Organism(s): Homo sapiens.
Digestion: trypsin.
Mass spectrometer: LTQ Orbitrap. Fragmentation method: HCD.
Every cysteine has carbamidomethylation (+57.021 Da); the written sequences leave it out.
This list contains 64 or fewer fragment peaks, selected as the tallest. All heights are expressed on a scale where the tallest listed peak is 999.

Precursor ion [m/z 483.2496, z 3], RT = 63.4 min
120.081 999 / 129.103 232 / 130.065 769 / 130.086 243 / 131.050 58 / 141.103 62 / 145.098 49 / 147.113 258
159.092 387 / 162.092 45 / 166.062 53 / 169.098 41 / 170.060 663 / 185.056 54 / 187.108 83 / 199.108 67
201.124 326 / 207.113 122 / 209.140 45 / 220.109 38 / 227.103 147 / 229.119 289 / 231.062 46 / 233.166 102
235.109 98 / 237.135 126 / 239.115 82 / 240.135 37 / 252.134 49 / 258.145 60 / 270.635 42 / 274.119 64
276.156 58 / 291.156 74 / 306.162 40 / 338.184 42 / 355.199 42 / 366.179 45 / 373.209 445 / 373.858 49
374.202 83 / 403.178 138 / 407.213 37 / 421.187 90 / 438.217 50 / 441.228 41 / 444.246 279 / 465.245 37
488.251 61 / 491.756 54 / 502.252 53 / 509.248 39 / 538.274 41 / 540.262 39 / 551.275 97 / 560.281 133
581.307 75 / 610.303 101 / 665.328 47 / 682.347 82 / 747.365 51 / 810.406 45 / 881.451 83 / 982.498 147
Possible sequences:
* VSWSPVPGATQYR, 60%
Peak labels: y2 +YR (338.184) | y10++ (538.274) | b2 +VS (187.108) | b8 (810.406) | b9 +A (881.451) | b10 +T (982.498) | b2-H2O (169.098) | imm W (159.092)